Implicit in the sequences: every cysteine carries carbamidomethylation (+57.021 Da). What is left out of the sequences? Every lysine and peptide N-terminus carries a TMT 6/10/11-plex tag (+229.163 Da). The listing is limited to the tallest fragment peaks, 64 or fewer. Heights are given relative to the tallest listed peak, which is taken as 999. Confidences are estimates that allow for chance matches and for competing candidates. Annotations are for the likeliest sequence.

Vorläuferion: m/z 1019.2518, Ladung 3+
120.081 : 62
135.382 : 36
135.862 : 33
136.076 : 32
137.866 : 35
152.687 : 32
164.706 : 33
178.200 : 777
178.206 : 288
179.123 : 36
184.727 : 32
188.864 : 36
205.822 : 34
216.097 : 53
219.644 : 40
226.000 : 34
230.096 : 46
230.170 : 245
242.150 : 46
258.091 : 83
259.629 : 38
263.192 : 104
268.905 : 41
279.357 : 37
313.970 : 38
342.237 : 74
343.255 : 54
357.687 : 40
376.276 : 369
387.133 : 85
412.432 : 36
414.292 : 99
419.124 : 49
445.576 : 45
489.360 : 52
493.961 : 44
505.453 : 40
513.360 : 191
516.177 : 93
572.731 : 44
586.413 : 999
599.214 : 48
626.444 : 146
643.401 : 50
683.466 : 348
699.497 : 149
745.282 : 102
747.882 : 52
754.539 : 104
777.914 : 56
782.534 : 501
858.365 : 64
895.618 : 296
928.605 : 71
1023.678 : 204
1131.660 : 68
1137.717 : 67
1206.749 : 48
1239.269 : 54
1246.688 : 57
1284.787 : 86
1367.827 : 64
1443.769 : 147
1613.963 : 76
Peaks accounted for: y1 +K at 376.276 | y2 +L at 489.360 | y3 +P at 586.413 | y4 +I at 699.497 | y6 +TQ at 928.605 | y10 at 1443.769 | b1 +L at 343.255 | b2 +A at 414.292 | b3 +V at 513.360 | b4 +I at 626.444 | b5 +G at 683.466 | b6 +V at 782.534 | b7 +L at 895.618 | b8 +Q at 1023.678 | b9 +N at 1137.717 | b10 +F at 1284.787 | b11-H2O at 1367.827 | a6 at 754.539 | PC-CO internal at 230.096 | LQ internal at 242.150 | PC internal at 258.091 | PCE internal at 387.133 | CEE internal at 419.124 | PCEE internal at 516.177 | PCEETQ internal at 745.282 | imm(F) at 120.081 | whole tag at 230.170
Proposed sequence: LAVIGVLQNFTVQPCEETQIPLK - 99%
Mods: only the fixed ones; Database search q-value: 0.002; Stretches of unproven order: T11-Q13, P14-E17, T18-Q19

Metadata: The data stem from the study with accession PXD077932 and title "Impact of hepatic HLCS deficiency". The sample was obtained from Mus musculus. Experimental condition: run type: fraction series; material: liver; genotype: Hlcs floxed; time: 24 h fasted; tmt mix: eGFP-injected control and iCre-injected Hlcs liver knockout; fraction: 23. Enzyme: trypsin. Instrument: Orbitrap Fusion Lumos, HCD.